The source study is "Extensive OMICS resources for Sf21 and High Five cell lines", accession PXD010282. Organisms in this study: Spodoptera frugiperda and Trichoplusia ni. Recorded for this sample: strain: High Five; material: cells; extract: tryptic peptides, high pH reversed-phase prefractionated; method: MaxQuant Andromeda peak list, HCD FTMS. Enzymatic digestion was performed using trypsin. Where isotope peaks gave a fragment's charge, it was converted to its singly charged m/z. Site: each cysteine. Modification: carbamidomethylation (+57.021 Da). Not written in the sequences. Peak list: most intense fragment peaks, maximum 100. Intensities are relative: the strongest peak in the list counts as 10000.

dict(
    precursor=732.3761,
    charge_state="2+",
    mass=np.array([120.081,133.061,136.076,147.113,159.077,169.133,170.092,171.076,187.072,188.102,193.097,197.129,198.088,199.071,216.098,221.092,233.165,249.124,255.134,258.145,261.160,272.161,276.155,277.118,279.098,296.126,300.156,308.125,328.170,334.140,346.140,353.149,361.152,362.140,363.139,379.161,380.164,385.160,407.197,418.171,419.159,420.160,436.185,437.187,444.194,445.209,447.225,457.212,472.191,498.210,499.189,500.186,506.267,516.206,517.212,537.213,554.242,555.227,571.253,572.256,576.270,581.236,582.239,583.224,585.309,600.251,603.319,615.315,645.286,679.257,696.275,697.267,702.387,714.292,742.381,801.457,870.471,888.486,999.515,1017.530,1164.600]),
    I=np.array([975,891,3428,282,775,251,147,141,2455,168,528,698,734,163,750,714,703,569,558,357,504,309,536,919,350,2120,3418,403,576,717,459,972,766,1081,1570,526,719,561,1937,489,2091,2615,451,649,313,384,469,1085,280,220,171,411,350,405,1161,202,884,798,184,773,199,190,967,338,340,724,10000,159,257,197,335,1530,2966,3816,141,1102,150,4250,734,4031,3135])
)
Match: DALFESVVPVMEK, probability 99%
Modifications: none
Molecular formula: C66H106N14O21S
Theoretical neutral mass: 1462.7378 Da
Explained intensity: 53%
Backbone bonds with an ion: 11 of 12
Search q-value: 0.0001
From protein: Enhancer of mRNA-decapping protein 4 isoform X1 (LOC113501101, A0A7E5WB31)
Residues: 1069-1081
Precursor neutral mass: 1462.738 Da
Annotation: [(603.319, "y5"), (888.486, "y8"), (1017.530, "y9"), (300.156, "b3"), (1164.600, "y10"), (702.387, "y6"), (187.072, "b2"), (407.197, "y3"), (801.457, "y7"), (457.212, "internal PVME"), (120.081, "imm. F"), (277.118, "internal FE"), (159.077, "a2"), (999.515, "y9-H2O"), (233.165, "internal LF-CO"), (197.129, "internal VP"), (328.170, "internal PVM"), (249.124, "internal FE-CO"), (276.155, "y2"), (261.160, "internal LF"), (447.225, "b4"), (258.145, "y2-H2O"), (506.267, "y4"), (585.309, "y5-H2O"), (272.161, "a3"), (147.113, "y1"), (645.286, "b6-H2O"), (169.133, "internal VP-CO"), (576.270, "b5"), (870.471, "y8-H2O")]